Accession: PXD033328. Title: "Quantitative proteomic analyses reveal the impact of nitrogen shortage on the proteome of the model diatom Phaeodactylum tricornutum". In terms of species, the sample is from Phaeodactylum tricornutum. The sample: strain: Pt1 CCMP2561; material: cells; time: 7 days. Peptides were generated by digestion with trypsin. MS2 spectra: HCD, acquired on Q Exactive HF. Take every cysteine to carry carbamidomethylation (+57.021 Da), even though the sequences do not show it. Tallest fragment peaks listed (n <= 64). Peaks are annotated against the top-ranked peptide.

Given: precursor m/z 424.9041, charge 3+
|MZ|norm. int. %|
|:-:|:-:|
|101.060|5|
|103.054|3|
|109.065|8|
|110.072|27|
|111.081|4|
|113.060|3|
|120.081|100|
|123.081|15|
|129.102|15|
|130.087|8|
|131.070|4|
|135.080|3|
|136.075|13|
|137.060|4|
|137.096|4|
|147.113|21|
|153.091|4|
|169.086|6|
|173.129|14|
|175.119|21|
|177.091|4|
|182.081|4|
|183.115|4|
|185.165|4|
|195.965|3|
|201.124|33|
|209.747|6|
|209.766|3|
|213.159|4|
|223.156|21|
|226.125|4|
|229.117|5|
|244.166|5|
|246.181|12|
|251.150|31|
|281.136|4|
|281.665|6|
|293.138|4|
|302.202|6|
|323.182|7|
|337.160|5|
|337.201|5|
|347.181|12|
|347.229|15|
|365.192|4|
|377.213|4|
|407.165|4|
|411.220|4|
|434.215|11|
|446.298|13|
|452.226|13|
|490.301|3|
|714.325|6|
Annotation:
- 147.113: y1 +K
- 246.181: y2 +V
- 347.229: y3 +T
- 446.298: y4 +V
- 251.150: b2 +HL
- 365.192: b3 +N
- 452.226: b4 +S
- 714.325: b6 +FD
- 129.102: y1-H2O
- 130.087: y1-NH3
- 347.181: b3-H2O
- 434.215: b4-H2O
- 223.156: a2
- 337.201: a3
- 173.129: internal VT-CO
- 183.115: internal VT-H2O
- 185.165: internal IV-CO
- 201.124: internal VT
- 213.159: internal IV
- 229.117: internal DI
- 110.072: Imm-H
- 120.081: Imm-F
Match: HLNSFDIVTVK
How sure: firm
Calculated monoisotopic mass: 1271.6874 Da
Explained intensity: 69%
Protein match: 40S ribosomal protein S4 (PHATRDRAFT_17324, B7FNY3)
Protein's organism: Phaeodactylum tricornutum
Observed mass: 1271.690 Da
Residues the ladder does not order: H1-L2, F5-D6